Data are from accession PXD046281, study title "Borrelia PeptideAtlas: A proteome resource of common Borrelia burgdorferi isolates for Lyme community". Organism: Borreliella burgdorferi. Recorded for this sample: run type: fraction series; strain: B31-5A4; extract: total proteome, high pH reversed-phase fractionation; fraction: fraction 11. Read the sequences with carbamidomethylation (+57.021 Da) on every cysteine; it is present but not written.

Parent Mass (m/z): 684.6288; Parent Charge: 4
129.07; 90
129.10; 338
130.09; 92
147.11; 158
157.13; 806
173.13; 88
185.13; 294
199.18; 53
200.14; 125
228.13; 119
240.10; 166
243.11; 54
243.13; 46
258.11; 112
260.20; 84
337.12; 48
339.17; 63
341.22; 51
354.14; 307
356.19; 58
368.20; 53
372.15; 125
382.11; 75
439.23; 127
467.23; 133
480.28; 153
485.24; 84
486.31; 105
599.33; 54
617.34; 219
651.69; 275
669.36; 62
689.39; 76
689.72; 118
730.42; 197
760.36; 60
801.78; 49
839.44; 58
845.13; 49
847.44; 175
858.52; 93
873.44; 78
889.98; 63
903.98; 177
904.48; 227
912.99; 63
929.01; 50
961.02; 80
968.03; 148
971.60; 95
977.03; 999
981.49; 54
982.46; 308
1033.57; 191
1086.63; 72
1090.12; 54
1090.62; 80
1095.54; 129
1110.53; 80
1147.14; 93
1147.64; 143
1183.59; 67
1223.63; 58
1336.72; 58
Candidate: AIEQNLIPNRAPTTEDLKLHGYLK picked at isotope +1 (confidence 90%)
Modifications: none | Chemical formula: C122H200N34O37 | Theoretical neutral mass: 2733.4814 Da | Bond coverage: 13 of 23 | Observed mass: 2734.486 Da (M+1 peak) | Order not shown by the fragments: A1-I2, E3-Q4, P8-E15, G21-Y22
Peaks accounted for: 129.10 = y1-H2O; 130.09 = y1-NH3; 147.11 = y1; 157.13 = a2; 185.13 = b2; 200.14 = internal NL-CO; 228.13 = internal NL; 240.10 = internal EQ-H2O; 243.11 = internal QN; 243.13 = internal IE; 258.11 = internal EQ; 260.20 = y2; 341.22 = internal NLI; 354.14 = internal EQN-H2O; 356.19 = internal QNL; 368.20 = internal PNR; 372.15 = internal EQN; 480.28 = y4; 485.24 = internal IEQN; 486.31 = y8++; 599.33 = y10-H2O++; 617.34 = y5; 651.69 = y17+++; 669.36 = b6; 689.39 = y18+++; 689.72 = y18+++ isotope; 730.42 = y6; 858.52 = y7; 873.44 = b16-H2O++; 968.03 = y17-H2O++; 971.60 = y8; 977.03 = y17++; 1033.57 = y18++; 1086.63 = y9; 1090.12 = y19++; 1090.62 = y19++ isotope; 1147.14 = y20++; 1147.64 = y20++ isotope